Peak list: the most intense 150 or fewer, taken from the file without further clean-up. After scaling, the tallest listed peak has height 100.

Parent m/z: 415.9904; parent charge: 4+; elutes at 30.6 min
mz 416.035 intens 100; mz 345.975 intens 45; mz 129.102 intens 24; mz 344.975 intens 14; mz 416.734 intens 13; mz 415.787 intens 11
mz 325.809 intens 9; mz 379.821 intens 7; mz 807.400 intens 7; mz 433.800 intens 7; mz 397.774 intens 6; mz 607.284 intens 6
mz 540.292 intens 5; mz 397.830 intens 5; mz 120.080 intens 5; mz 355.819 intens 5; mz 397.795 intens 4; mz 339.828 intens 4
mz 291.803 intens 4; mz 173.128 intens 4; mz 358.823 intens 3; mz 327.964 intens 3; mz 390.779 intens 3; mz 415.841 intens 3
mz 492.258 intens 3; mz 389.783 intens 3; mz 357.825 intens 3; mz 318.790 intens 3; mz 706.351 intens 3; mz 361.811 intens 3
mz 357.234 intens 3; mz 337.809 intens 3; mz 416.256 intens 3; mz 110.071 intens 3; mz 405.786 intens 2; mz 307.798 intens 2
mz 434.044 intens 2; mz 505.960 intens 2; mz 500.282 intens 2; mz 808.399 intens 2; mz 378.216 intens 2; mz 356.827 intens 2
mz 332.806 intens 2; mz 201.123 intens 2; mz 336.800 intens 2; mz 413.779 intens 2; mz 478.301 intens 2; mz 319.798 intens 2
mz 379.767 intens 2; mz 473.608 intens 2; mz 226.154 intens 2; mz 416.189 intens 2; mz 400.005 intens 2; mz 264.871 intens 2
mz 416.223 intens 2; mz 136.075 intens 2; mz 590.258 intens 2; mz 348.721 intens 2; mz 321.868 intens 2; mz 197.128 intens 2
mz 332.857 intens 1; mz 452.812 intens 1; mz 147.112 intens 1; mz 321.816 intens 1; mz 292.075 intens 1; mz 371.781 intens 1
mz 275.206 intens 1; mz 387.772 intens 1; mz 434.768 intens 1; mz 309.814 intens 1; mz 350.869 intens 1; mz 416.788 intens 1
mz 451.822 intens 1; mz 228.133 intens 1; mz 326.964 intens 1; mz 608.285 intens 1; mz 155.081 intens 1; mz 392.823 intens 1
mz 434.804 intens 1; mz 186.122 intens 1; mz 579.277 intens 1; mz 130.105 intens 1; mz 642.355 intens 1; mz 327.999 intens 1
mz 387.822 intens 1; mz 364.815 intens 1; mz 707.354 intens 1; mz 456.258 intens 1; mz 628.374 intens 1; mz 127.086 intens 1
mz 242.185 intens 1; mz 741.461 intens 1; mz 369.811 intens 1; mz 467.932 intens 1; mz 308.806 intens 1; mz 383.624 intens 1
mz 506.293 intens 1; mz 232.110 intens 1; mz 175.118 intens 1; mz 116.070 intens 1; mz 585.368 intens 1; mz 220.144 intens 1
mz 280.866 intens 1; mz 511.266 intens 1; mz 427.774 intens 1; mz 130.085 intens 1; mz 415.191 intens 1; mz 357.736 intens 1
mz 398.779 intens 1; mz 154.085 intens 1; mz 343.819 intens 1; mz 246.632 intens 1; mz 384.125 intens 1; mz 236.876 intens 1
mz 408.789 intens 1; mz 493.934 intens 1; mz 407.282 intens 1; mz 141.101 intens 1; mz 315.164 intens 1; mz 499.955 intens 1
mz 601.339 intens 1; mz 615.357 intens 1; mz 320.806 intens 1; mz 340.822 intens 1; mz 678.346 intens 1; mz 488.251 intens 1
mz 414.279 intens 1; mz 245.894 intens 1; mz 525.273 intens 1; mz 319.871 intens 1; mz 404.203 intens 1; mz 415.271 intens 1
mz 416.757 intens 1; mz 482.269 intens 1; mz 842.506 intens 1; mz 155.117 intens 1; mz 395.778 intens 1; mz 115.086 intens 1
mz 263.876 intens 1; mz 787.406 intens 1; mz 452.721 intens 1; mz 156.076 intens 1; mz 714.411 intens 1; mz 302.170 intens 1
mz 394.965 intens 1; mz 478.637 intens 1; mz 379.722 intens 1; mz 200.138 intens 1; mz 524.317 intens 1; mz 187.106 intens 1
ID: IKGKINSITVDNCKK
Confidence in the match: probable
Mods: none; Matched intensity: 14%; Backbone bonds with an ion: 9 of 14; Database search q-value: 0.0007; Order taken from the database: I1-K2, G3-S7
Labelled peaks: 147.112 = y1+; 275.206 = y2+; 378.216 = y3+; 492.258 = y4+; 246.632 = y4++; 607.284 = y5+; 706.351 = y6+; 807.400 = y7+; 404.203 = y7++; 242.185 = b2+; 741.461 = b7+; 427.774 = b8++; 478.301 = b9++; 129.102 = y1-H2O+; 130.085 = y1-NH3+; 590.258 = y5-NH3+; 141.101 = b3-H2O++; 130.105 = y1-H2O+ M+1; 608.285 = y5+ M+1; 707.354 = y6+ M+1; 808.399 = y7+ M+1

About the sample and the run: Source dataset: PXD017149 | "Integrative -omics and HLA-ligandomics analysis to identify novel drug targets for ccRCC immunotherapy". Sample species: Homo sapiens. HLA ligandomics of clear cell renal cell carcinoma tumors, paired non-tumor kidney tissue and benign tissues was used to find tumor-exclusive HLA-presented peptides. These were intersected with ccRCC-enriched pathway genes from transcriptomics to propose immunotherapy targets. Experimental condition: material: tumor tissue; clinical group: clear cell renal cell carcinoma; extract: HLA class II peptides (Tü39 and L243 immunoprecipitation). No protease step here; the peptides were measured undigested. The fragmentation method was HCD, and the measurements were made on LTQ Orbitrap.